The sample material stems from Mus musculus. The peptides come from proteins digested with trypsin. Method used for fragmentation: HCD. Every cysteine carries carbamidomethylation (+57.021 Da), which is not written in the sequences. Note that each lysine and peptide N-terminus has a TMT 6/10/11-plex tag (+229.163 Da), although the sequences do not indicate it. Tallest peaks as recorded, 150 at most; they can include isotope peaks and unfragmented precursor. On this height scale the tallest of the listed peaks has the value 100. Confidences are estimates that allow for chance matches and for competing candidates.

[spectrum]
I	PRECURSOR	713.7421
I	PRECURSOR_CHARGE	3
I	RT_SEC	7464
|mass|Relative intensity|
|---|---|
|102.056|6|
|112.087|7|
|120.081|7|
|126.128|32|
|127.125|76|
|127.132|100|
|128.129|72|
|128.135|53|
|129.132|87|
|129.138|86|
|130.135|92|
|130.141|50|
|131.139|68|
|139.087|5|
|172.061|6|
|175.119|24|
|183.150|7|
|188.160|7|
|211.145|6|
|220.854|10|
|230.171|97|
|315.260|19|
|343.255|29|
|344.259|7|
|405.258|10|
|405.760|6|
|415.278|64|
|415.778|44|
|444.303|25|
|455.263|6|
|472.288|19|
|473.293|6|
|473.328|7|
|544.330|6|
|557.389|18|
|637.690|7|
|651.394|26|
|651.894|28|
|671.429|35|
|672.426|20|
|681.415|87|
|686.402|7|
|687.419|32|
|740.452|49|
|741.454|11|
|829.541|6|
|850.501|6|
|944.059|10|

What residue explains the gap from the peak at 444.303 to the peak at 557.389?
The interval measures 113.086 and matches leucine or isoleucine (L/I), residue mass 113.084.

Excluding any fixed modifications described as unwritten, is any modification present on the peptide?
Yes, it is modified: phosphorylation on S5.

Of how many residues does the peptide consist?
14 residues in total.

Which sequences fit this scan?
LTLNS(ph)PIFDKPLSR - very high

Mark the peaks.
112.087 [imm R-NH3], 120.081 [imm F], 126.128 [tag reporter], 127.125 [tag reporter], 127.132 [tag reporter], 128.129 [tag reporter], 128.135 [tag reporter], 129.132 [tag reporter], 129.138 [tag reporter], 130.135 [tag reporter], 130.141 [tag reporter], 131.139 [tag reporter], 175.119 [y1+], 183.150 [int(PI-CO)], 211.145 [int(PI)], 230.171 [cleaved tag], 315.260 [a1+], 343.255 [b1+], 344.259 [b1+ isotope], 415.278 [y5++], 415.778 [y5++ isotope], 444.303 [b2+], 455.263 [y4-NH3+], 472.288 [y4+], 473.293 [int(DK)], 557.389 [b3+], 651.394 [y9++], 651.894 [y9++ isotope], 671.429 [b4+], 672.426 [b4+ isotope], 740.452 [b5-H3PO4+], 741.454 [b5-H3PO4+ isotope], 829.541 [y5+]

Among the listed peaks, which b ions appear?
b1, b2, b3 and b4.